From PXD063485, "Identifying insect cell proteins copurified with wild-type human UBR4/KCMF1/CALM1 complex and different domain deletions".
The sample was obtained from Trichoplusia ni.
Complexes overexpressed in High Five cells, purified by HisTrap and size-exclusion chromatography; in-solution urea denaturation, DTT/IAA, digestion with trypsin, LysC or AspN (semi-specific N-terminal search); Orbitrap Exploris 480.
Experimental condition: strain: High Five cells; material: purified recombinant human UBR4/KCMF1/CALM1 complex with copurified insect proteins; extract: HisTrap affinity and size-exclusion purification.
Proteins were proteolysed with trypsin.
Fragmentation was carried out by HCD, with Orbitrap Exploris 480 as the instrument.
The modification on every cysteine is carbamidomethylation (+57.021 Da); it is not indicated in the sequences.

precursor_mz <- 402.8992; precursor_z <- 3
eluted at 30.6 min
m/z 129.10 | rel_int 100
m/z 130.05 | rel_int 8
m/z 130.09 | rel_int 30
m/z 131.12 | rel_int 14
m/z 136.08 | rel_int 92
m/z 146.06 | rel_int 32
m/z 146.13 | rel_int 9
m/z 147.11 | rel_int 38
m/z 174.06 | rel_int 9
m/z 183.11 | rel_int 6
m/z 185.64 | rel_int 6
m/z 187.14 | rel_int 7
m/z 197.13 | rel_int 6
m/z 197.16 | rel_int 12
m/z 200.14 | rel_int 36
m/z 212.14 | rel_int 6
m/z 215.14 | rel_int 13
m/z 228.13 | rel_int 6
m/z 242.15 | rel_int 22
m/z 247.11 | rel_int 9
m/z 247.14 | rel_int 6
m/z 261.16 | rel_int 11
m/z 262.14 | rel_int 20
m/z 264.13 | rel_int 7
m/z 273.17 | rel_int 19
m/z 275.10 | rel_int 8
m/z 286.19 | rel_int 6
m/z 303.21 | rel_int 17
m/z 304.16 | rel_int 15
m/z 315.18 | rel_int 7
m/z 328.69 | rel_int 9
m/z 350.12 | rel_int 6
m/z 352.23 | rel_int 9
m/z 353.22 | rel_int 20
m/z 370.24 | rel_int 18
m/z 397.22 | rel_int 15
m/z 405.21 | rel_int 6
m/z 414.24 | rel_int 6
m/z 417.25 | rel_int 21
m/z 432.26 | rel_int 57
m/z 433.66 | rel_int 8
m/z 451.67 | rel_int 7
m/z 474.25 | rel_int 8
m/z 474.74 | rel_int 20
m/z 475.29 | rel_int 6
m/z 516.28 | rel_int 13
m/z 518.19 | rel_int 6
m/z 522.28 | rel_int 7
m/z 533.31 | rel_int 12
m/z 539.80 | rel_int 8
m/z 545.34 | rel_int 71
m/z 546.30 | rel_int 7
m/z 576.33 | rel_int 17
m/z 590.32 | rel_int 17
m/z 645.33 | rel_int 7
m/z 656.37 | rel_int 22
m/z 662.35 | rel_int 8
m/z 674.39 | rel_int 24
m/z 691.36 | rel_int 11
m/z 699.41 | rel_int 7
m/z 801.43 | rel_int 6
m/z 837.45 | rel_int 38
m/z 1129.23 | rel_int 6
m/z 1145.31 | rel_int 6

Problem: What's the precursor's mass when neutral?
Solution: Neutral mass = 3 × (m/z − 1.00728) = 1205.676 Da.

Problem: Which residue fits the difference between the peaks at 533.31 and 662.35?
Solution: The residue mass of glutamate (E) is 129.04, which matches the gap of 129.04.

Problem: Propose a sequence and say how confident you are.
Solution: KLQYEIERK [confident, 99%]

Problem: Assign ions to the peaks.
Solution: y1 +K (147.11), y2 +R (303.21), y3 +E (432.26), y4 +I (545.34), y4++ (273.17), y5 +E (674.39), y6 +Y (837.45), y8++ +LQ (539.80), b3 +KLQ (370.24), b4 +Y (533.31), b5 +E (662.35), y1-H2O (129.10), y1-NH3 (130.09), y2-NH3 (286.19), y3-H2O (414.24), y5-H2O (656.37), y5-H2O++ (328.69), y7-H2O++ (474.25), y7-NH3++ (474.74), b3-H2O (352.23), b3-NH3 (353.22), b4-NH3 (516.28), b5-NH3 (645.33), b8-NH3++ (522.28), prec-NH3+++ (397.22), internal LQ (242.15), internal LQY (405.21), imm Y (136.08)

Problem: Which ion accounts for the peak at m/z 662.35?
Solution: mz=662.35; ion=b5; description=the first 5 residues (KLQYE), charge 1+

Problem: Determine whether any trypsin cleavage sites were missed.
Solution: Yes, 2: after K1 and R8.

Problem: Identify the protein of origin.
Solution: Conserved oligomeric Golgi complex subunit 1 (LOC113503349, A0A7E5WK17), residues 29 to 37.

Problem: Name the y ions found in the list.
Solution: y1, y2, y3, y4, y5, y6 and y8.